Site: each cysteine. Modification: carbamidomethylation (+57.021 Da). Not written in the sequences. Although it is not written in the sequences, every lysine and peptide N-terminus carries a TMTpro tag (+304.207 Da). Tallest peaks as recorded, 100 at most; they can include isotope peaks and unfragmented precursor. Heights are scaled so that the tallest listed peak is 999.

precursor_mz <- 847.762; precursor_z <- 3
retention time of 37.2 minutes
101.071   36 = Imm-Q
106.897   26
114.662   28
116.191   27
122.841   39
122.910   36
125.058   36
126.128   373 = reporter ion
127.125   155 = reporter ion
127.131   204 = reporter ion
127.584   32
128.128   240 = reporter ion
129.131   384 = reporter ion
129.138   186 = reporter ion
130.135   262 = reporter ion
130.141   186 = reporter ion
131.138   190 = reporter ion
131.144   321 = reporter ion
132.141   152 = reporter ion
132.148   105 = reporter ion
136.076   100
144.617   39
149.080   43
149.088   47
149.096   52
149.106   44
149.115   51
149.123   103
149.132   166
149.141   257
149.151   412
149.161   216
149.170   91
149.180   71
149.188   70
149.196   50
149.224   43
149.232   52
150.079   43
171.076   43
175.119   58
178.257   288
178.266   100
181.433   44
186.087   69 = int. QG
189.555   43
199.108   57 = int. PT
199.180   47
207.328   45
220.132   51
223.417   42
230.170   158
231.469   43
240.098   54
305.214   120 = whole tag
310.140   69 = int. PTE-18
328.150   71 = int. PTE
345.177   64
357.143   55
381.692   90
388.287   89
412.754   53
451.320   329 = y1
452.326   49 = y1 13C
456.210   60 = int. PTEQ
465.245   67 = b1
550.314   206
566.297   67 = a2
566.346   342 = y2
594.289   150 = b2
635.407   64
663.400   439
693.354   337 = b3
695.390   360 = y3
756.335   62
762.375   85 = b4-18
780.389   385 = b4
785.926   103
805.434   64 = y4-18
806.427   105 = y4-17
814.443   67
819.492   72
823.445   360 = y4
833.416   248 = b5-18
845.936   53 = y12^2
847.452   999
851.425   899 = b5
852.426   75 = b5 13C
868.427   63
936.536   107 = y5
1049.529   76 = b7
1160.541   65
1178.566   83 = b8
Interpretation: CEVSAPTEQGQNLQEDK (prob. 0.99)
Chemical formula: C93[13C]14H175N25[15N]4O39S
Monoisotopic mass: 2540.2674 Da
Matched intensity: 57%
Backbone bonds with an ion: 12 of 16
From protein: Junctional adhesion molecule B (Jam2, Q9JI59)
Species: Mus musculus
Precursor neutral mass: 2540.264 Da

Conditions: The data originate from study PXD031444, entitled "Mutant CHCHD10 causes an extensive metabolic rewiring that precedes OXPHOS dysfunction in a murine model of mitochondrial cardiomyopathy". Source organism: Mus musculus. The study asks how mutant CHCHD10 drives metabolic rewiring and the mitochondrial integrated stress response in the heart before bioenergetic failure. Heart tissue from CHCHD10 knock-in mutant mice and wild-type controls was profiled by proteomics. Sample details: material: heart. Peptides were generated by digestion with trypsin. Data were collected with HCD fragmentation on Orbitrap Fusion Lumos.